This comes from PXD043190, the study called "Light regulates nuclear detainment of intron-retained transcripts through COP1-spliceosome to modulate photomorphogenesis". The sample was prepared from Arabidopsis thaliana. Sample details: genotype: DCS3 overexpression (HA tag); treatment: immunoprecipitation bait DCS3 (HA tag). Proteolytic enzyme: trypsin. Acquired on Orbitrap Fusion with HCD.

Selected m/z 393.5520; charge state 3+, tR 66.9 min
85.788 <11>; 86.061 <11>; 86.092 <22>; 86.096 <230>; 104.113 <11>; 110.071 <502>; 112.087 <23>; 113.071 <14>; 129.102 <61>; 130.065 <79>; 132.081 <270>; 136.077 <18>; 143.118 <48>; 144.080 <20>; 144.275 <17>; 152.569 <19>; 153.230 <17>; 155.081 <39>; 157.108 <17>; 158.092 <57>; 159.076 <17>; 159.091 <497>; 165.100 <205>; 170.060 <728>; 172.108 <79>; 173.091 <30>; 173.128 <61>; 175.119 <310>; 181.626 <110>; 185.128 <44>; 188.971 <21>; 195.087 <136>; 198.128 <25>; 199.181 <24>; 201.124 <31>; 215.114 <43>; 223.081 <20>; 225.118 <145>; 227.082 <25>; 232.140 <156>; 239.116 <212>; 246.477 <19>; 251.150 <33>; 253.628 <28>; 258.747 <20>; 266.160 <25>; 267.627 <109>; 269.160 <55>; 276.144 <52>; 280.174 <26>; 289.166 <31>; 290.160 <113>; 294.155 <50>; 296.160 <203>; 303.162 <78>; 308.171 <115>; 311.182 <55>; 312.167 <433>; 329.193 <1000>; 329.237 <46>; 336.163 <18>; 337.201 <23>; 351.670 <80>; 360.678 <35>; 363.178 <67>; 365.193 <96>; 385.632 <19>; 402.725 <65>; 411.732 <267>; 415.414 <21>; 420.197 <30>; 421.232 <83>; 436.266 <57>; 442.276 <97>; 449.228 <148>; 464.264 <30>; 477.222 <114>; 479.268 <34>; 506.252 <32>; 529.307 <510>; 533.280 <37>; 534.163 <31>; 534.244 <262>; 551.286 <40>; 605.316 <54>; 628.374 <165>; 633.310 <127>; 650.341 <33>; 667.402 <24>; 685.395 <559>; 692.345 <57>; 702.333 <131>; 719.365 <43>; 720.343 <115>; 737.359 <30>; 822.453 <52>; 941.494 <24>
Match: WGIHGVSLPGR
How sure: almost certain
Not ruled out: none
PTMs: none | Error: -1.2 ppm | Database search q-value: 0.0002 | Measured neutral mass: 1177.634 Da
Matched peaks:
- y(1) +R, 175.119
- y(2) +G, 232.140
- y(3) +P, 329.193
- y(3)(2+), 165.100
- y(4) +L, 442.276
- y(5) +S, 529.307
- y(6) +V, 628.374
- y(7) +G, 685.395
- y(8) +H, 822.453
- y(8)(2+), 411.732
- b(6), 650.341
- y(1)-H2O, 157.108
- y(1)-NH3, 158.092
- y(2)-NH3, 215.114
- y(3)-H2O, 311.182
- y(3)-NH3, 312.167
- y(8)-H2O(2+), 402.725
- b(7)-H2O, 719.365
- internal PG, 155.081
- internal SL-CO, 173.128
- internal HG, 195.087
- internal SL, 201.124
- internal IH, 251.150
- internal HGV, 294.155
- internal GIH, 308.171
- internal GIHG, 365.193
- L/I immonium, 86.096
- H immonium, 110.071
- R-NH3 immonium, 112.087
- W immonium, 159.091